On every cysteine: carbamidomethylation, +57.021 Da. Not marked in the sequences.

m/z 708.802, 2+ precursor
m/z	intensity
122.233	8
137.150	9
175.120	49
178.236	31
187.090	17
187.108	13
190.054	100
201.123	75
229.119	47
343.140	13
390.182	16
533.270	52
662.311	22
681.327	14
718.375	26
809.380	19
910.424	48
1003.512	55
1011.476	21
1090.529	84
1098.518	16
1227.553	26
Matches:
- (+42.01)-M(+15.99)ESTTFEGVSDR - very strong
Calculated monoisotopic mass: 1415.5875 Da; Share of listed intensity explained: 48%; Bonds covered: 8 of 11; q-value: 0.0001; Species: Trichoplusia ni; Neutral mass: 1415.589 Da; Residues the ladder does not order: G8-D11
Labelled peaks: b1 = 190.054; y5 = 533.270; y1 = 175.120; y8 = 910.424; y11 = 1227.553; y6 = 662.311; y9 = 1011.476; y7 = 809.380; y10 = 1098.518; internal VS = 187.108

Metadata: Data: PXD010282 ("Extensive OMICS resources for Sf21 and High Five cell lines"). Organisms in this study: Spodoptera frugiperda and Trichoplusia ni. Sample details: strain: High Five; material: cells; extract: tryptic peptides, high pH reversed-phase prefractionated; method: MaxQuant Andromeda peak list, HCD FTMS. The digestion used trypsin. Fragments with a clear isotope pattern were recalculated as singly charged ions.